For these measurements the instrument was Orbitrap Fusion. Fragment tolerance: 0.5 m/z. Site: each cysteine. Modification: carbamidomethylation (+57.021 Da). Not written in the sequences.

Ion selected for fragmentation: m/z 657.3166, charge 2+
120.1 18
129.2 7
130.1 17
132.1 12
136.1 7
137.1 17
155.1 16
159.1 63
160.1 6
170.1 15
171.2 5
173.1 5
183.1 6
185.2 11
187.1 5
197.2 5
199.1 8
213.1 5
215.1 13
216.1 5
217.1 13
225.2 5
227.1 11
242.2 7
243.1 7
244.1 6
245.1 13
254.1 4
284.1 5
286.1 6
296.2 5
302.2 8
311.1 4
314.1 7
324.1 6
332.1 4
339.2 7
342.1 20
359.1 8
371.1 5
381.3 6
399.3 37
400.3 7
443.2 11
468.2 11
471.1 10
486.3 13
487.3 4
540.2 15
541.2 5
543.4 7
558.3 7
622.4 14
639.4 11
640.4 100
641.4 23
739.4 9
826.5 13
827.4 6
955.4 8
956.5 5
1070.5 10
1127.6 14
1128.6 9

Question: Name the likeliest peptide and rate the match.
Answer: WGDESVPGSPFK(+8) (confidence 99%)

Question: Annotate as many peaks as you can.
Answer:
m/z 640.4: y6
m/z 399.3: y3
m/z 641.4: y6 isotope
m/z 342.1: b3-NH3
m/z 120.1: Imm-F
m/z 137.1: y1-H2O
m/z 155.1: y1
m/z 1127.6: y11
m/z 622.4: y6-H2O
m/z 486.3: y4
m/z 826.5: y8
m/z 468.2: y4-H2O
m/z 227.1: b2-NH3
m/z 471.1: b4-NH3
m/z 1070.5: y10
m/z 739.4: y7
m/z 1128.6: y11 isotope
m/z 302.2: y2
m/z 359.1: b3
m/z 955.4: y9
m/z 543.4: y5
m/z 400.3: y3 isotope
m/z 244.1: b2
m/z 827.4: y8 isotope
m/z 381.3: y3-H2O
m/z 956.5: y9 isotope
m/z 284.1: y2-H2O
m/z 487.3: y4 isotope

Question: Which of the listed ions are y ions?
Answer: y1, y2, y3, y4, y5, y6, y7, y8, y9, y10 and y11.